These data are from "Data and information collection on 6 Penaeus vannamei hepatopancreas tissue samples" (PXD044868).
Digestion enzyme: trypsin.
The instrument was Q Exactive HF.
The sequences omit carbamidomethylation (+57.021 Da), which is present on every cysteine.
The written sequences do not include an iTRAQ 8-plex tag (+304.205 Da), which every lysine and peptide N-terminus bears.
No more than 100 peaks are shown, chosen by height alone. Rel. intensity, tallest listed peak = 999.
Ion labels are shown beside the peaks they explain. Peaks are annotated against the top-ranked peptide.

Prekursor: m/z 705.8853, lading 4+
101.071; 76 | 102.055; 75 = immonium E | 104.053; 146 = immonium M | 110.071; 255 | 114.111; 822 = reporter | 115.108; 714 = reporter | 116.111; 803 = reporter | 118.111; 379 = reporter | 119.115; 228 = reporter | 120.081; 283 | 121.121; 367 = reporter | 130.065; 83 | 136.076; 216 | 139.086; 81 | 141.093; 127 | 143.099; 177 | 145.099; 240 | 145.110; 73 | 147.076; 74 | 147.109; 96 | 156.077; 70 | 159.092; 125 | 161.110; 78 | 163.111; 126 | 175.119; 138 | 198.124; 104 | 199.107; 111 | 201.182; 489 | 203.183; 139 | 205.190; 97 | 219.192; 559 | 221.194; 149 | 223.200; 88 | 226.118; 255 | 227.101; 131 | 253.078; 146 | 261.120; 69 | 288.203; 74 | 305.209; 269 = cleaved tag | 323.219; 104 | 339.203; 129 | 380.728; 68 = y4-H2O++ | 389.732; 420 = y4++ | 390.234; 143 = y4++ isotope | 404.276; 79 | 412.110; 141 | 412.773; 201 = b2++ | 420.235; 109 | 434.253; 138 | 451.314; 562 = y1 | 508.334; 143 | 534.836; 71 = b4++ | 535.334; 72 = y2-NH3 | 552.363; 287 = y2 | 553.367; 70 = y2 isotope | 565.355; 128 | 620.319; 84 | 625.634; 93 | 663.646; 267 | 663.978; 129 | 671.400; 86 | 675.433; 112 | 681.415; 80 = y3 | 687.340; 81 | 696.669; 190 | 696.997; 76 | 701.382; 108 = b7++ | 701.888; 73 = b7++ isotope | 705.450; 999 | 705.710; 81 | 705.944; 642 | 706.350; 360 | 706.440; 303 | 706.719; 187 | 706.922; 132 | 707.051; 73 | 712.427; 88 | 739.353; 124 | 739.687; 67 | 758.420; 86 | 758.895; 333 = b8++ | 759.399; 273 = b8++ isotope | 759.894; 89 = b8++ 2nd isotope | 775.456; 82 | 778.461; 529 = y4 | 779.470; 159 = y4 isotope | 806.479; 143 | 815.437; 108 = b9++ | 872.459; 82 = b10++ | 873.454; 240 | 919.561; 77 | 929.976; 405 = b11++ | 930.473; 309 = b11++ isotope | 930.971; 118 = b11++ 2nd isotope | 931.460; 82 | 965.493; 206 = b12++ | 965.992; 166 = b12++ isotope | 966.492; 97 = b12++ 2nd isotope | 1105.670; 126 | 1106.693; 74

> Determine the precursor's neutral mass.
That works out to 2819.512 Da: (m/z − 1.00728) × 4.

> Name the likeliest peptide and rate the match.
{"SKPFSMDDLNDALPETK": "99%"}

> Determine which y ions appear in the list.
y1, y2, y3 and y4.

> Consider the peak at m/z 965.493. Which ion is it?
m/z: 965.493 | Ion: b12++ | Description: the first 12 residues (SKPFSMDDLNDA), charge 2+